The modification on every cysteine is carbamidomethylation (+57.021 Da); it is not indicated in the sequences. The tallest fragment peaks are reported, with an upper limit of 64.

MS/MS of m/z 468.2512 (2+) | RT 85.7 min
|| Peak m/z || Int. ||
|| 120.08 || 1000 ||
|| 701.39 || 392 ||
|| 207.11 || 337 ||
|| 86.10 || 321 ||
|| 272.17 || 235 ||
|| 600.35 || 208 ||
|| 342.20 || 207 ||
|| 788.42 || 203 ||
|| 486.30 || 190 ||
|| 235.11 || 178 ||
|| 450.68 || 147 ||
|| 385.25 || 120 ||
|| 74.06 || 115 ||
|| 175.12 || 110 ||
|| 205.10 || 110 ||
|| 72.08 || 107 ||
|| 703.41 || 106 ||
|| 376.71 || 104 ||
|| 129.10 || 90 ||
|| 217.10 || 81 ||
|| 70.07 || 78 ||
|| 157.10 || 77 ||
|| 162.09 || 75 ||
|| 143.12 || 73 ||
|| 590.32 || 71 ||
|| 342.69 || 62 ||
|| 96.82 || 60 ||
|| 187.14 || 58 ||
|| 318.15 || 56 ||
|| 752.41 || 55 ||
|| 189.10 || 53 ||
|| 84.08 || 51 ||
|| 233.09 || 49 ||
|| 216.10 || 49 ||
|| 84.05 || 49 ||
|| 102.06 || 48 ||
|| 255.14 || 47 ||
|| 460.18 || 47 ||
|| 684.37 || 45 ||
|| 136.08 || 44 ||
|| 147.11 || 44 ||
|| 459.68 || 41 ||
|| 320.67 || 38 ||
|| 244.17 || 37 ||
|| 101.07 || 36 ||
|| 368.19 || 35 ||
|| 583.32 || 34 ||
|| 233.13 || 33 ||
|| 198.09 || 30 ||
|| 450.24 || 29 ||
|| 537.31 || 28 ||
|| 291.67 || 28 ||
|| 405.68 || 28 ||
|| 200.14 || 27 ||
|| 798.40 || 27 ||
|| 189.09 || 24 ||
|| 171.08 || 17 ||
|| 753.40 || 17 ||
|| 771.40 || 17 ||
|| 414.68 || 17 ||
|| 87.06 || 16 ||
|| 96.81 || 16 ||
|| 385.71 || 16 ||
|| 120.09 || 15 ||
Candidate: FSTNTLPR
Reliability: 99%
Mods: none | Bond coverage: 7 of 7 | Observed mass: 934.488 Da | Residues the ladder does not order: none
Assignments:
y1: 175.12
y2: 272.17
y3: 385.25
y4: 486.30
y5: 600.35
y6: 701.39
y7: 788.42
b2: 235.11
y2-NH3: 255.14
y5-NH3: 583.32
y5-H2O++: 291.67
y6-NH3: 684.37
y6-H2O++: 342.20
y7-NH3: 771.40
y7-H2O++: 385.71
b2-H2O: 217.10
b3-H2O: 318.15
a2: 207.11
ST-H2O internal: 171.08
ST internal: 189.09
TN-H2O internal: 198.09
TN internal: 216.10
immonium P: 70.07
immonium T: 74.06
immonium L/I: 86.10
immonium N: 87.06
immonium F: 120.08

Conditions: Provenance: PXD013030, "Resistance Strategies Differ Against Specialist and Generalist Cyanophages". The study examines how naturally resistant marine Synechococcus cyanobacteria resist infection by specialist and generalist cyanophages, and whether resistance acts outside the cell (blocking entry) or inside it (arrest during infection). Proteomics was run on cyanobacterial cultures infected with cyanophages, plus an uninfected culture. Sample details: organism: Synechococcus; treatment: uninfected. enzyme=trypsin. Fragmentation was carried out by HCD, with Q Exactive as the instrument.